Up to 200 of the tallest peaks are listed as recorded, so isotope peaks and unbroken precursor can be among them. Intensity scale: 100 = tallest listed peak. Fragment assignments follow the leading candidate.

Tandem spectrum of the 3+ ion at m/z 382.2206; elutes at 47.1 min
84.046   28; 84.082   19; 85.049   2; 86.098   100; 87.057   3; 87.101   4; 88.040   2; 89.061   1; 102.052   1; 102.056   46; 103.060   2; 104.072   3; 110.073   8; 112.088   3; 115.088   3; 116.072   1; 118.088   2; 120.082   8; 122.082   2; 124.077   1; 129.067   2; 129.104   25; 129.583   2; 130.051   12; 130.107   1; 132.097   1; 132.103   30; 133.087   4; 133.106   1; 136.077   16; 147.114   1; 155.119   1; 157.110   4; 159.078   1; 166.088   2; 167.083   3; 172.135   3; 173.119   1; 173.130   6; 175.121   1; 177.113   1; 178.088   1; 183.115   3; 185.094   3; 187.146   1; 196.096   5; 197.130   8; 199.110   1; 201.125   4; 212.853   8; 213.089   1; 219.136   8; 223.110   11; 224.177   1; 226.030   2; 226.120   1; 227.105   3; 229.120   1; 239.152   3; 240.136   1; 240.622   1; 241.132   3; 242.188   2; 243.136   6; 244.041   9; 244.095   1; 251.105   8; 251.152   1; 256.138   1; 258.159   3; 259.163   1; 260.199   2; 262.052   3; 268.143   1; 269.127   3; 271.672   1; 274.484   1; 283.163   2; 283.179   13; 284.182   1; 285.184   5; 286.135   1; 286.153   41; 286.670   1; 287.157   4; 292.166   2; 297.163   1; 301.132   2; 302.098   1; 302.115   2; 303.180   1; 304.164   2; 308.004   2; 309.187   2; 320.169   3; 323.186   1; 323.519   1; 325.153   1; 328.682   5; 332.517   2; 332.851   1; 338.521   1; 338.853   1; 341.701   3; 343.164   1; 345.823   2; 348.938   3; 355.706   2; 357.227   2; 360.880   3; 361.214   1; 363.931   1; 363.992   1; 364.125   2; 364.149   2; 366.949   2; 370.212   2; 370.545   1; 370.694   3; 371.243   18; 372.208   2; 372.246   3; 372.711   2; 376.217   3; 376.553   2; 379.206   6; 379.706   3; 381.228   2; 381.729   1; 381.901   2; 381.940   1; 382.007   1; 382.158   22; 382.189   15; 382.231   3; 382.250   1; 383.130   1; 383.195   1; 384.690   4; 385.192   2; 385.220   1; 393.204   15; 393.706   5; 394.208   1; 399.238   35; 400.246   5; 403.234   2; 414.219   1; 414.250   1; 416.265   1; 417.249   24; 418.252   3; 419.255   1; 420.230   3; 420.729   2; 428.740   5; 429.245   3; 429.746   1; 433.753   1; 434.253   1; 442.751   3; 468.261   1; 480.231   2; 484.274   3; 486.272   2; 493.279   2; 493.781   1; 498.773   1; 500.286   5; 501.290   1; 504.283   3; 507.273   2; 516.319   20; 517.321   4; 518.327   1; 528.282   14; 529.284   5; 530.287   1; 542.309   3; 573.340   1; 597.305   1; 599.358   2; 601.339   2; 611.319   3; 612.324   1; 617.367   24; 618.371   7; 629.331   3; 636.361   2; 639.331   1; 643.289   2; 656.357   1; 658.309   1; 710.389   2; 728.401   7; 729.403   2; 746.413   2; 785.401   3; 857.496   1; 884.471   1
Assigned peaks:
m/z 132.103: y1
m/z 417.249: y3
m/z 516.319: y4
m/z 617.367: y5
m/z 309.187: y5 2+
m/z 746.413: y6
m/z 286.153: b2
m/z 399.238: b3
m/z 528.282: b4
m/z 629.331: b5
m/z 728.401: b6
m/z 442.751: b7 2+
m/z 507.273: b8 2+
m/z 243.136: y2-H2O
m/z 599.358: y5-H2O
m/z 268.143: b2-H2O
m/z 269.127: b2-NH3
m/z 611.319: b5-H2O
m/z 710.389: b6-H2O
m/z 433.753: b7-H2O 2+
m/z 258.159: a2
m/z 371.243: a3
m/z 500.286: a4
m/z 601.339: a5
m/z 376.217: precursor-H2O 3+
m/z 173.130: TV-CO internal
m/z 183.115: TV-H2O internal
m/z 201.125: TV internal
m/z 357.227: TVR internal
m/z 385.220: VRE internal
m/z 486.272: ETVR internal
m/z 84.046: imm. E-H2O
m/z 86.098: imm. L/I
m/z 102.056: imm. E
m/z 112.088: imm. R-NH3
m/z 85.049: imm. E-H2O M+1
m/z 87.101: imm. L/I M+1
m/z 103.060: imm. E M+1
m/z 133.106: y1 M+1
m/z 259.163: a2 M+1
m/z 287.157: b2 M+1
m/z 372.246: a3 M+1
m/z 376.553: precursor-H2O 3+ M+1
m/z 400.246: b3 M+1
m/z 418.252: y3 M+1
m/z 419.255: y3 M+2
m/z 434.253: b7-H2O 2+ M+1
m/z 501.290: a4 M+1
m/z 517.321: y4 M+1
m/z 518.327: y4 M+2
m/z 529.284: b4 M+1
m/z 530.287: b4 M+2
m/z 612.324: b5-H2O M+1
m/z 618.371: y5 M+1
m/z 729.403: b6 M+1
Potential peptides:
1. RELETVREL - very high
Molecular formula: C48H85N15O17
Error: +13.2 ppm
Protein: Talin-1 (TLN1, Q9Y490)
Position in protein: 1368-1376
Organism: Homo sapiens
Neutral mass: 1143.640 Da
Stretches of unproven order: R1-E2

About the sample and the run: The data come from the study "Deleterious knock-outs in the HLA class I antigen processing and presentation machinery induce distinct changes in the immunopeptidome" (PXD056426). Species: Homo sapiens. Experimental condition: strain: HAP1; material: cultured cells; extract: HLA class I immunopeptides (W6/32 immunoprecipitation). Protease: none. Spectra were acquired by HCD fragmentation; the instrument was Q Exactive HF.